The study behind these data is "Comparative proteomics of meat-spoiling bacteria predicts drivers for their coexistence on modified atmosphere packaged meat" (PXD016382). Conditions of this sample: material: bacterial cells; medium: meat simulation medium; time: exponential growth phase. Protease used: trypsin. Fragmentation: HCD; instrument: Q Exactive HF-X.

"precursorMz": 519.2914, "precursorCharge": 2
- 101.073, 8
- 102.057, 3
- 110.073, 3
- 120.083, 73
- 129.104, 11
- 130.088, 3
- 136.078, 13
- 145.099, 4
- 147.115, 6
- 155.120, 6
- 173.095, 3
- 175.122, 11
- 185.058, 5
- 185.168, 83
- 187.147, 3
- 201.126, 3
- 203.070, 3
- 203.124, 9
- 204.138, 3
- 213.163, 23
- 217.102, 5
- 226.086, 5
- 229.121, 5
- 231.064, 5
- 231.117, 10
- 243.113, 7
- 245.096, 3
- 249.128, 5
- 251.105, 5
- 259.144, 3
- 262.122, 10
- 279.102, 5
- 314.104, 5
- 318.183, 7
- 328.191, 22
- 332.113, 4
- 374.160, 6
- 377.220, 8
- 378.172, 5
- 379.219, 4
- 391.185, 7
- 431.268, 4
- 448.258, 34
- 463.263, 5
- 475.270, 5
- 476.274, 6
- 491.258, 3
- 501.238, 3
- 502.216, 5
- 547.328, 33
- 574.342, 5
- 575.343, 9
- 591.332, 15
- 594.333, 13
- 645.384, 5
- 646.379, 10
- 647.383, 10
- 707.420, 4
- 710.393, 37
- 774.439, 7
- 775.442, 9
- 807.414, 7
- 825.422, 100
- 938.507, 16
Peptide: VLDYVATTR
How sure: 99%
Modified residues: none
Molecular formula: C46H76N12O15
Calculated mass: 1036.5553 Da
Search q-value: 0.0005
Protein match: Glutamine--fructose-6-phosphate aminotransferase [isomerizing] (glmS, A0A2X0QFP9)
Organism: Brochothrix thermosphacta
Neutral mass: 1036.568 Da
Cleavage: one end was not made by the enzyme
Stretches of unproven order: none
What each peak is:
- 101.073, 8 unassigned
- 102.057, 3 unassigned
- 110.073, 3 unassigned
- 120.083, 73 unassigned
- 129.104, 11 unassigned
- 130.088, 3 unassigned
- 136.078, 13 immonium Y
- 145.099, 4 int. AT-CO
- 147.115, 6 unassigned
- 155.120, 6 unassigned
- 173.095, 3 int. AT
- 175.122, 11 y1
- 185.058, 5 unassigned
- 185.168, 83 a2
- 187.147, 3 unassigned
- 201.126, 3 int. LD-CO
- 203.070, 3 unassigned
- 203.124, 9 unassigned
- 204.138, 3 unassigned
- 213.163, 23 b2
- 217.102, 5 unassigned
- 226.086, 5 unassigned
- 229.121, 5 int. LD
- 231.064, 5 unassigned
- 231.117, 10 unassigned
- 243.113, 7 unassigned
- 245.096, 3 unassigned
- 249.128, 5 unassigned
- 251.105, 5 int. DY-CO
- 259.144, 3 y2-NH3
- 262.122, 10 unassigned
- 279.102, 5 int. DY
- 314.104, 5 unassigned
- 318.183, 7 unassigned
- 328.191, 22 b3
- 332.113, 4 unassigned
- 374.160, 6 unassigned
- 377.220, 8 y3
- 378.172, 5 int. DYV
- 379.219, 4 unassigned
- 391.185, 7 unassigned
- 431.268, 4 unassigned
- 448.258, 34 y4
- 463.263, 5 a4
- 475.270, 5 unassigned
- 476.274, 6 unassigned
- 491.258, 3 b4
- 501.238, 3 unassigned
- 502.216, 5 unassigned
- 547.328, 33 y5
- 574.342, 5 unassigned
- 575.343, 9 unassigned
- 591.332, 15 unassigned
- 594.333, 13 unassigned
- 645.384, 5 unassigned
- 646.379, 10 unassigned
- 647.383, 10 unassigned
- 707.420, 4 unassigned
- 710.393, 37 y6
- 774.439, 7 unassigned
- 775.442, 9 unassigned
- 807.414, 7 y7-H2O
- 825.422, 100 y7
- 938.507, 16 y8